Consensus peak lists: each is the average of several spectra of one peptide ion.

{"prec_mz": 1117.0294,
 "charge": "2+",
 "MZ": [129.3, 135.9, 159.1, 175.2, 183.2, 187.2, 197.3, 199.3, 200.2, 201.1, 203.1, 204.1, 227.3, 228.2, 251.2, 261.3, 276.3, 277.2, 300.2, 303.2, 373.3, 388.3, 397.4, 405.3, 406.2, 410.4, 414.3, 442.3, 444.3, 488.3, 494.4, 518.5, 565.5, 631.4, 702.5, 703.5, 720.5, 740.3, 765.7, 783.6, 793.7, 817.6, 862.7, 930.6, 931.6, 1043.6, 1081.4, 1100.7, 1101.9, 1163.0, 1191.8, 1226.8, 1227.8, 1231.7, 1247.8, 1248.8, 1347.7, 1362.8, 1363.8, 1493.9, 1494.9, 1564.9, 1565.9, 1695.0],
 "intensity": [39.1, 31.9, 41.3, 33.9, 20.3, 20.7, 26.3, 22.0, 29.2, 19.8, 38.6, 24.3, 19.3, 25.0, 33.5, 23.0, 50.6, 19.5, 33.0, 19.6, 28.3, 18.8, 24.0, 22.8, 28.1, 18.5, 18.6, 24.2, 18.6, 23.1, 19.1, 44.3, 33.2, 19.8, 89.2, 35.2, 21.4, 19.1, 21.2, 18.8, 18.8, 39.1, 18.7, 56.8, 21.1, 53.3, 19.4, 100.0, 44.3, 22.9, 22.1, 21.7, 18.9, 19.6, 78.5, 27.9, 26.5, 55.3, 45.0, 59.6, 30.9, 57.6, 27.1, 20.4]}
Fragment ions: y1 +R = 175.2, y2 +T = 276.3, y3 +E = 405.3, y4 +L = 518.5, y5 +L = 631.4, y6 +A = 702.5, y7 +D = 817.6, y8 +L = 930.6, y10 +GL = 1100.7, y11 +F = 1247.8, y12 +D = 1362.8, y13 +M = 1493.9, y14 +A = 1564.9, b7 = 740.3, y3-NH3 = 388.3, b2-H2O = 261.3, a2 = 251.2, y9 or y19^2+ = 1043.6, y6 13C = 703.5, y8 13C = 931.6, y11 13C = 1248.8, y12 13C = 1363.8, y13 13C = 1494.9, y14 13C = 1565.9
Potential peptides:
  FMSSSEAMDFGLLDALLETR - 99%
Formula: C97H153N23O33S2 | Share of listed intensity explained: 52% | Bond coverage: 13 of 19

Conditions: Taxonomy: Zea mays. The fragmentation method was HCD. MS2 resolution: low (0.5 m/z tolerance).